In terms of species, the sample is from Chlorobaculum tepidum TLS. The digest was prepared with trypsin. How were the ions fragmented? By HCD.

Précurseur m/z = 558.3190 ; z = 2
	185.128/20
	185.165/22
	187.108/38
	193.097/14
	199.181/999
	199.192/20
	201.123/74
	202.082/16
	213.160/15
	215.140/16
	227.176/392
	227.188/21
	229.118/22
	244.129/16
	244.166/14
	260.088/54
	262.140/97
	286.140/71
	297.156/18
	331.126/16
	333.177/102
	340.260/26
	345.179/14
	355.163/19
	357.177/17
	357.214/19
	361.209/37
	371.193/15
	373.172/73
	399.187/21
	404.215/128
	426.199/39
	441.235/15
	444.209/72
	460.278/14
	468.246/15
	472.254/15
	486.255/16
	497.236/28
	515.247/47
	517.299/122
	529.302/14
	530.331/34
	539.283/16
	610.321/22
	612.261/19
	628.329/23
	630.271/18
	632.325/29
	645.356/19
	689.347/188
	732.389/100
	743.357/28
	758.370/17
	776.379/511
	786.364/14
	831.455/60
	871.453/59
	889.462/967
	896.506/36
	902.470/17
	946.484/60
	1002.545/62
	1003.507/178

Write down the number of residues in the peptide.
The peptide is 11 residues long.

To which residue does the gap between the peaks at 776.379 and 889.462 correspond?
The separation is 113.083, consistent with leucine or isoleucine (L/I) at residue mass 113.084.

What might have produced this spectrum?
LILSGDLAADK
Match confidence: near certain
Runners-up: none found

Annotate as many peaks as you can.
185.13: int LA, 199.18: a2, 201.12: int LS, 227.18: b2, 229.12: int DL, 244.13: y2-H2O, 260.09: int SGD, 262.14: y2, 286.14: int GDL, 333.18: y3, 340.26: b3, 345.18: y7++, 357.18: int GDLA, 371.19: int DLAA, 373.17: int LSGD, 404.22: y4, 517.30: y5, 632.33: y6, 689.35: y7, 758.37: y8-H2O, 776.38: y8, 871.45: y9-H2O, 889.46: y9, 1002.55: y10

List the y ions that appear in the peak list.
y2, y3, y4, y5, y6, y7, y8, y9 and y10.

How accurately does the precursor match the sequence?
The theoretical m/z is 558.3190, which gives an error of +0.1 ppm.